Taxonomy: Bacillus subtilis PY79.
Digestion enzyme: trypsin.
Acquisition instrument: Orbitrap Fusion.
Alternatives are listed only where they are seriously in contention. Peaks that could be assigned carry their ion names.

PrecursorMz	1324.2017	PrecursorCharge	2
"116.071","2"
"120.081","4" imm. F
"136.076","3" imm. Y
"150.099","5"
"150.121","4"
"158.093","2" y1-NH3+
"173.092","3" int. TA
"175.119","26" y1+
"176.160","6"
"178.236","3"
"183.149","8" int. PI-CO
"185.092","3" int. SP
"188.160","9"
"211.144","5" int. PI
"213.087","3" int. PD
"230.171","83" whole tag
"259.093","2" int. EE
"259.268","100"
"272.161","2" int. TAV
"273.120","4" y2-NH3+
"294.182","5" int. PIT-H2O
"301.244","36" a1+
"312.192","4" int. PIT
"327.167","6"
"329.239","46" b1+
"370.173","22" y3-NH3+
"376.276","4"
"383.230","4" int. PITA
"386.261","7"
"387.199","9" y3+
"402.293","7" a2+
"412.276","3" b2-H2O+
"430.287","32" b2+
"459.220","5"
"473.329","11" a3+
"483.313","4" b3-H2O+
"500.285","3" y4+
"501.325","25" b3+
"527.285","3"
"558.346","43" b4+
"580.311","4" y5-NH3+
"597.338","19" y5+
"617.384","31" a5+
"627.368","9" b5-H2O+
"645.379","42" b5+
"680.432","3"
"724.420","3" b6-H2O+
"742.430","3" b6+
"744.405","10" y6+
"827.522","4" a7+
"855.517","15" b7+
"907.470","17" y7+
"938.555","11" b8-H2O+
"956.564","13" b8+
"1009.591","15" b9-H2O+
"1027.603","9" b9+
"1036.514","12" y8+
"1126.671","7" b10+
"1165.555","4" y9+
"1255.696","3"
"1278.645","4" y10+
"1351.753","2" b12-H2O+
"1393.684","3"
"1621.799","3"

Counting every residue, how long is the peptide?
22 amino acid residues.

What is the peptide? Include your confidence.
[TMT6plex]-VTAGSPITAVENIEEYFPLPDR
Posterior probability: 90%

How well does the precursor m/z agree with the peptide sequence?
The computed m/z is 1324.1945; the error is therefore +5.5 ppm.

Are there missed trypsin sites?
No missed sites.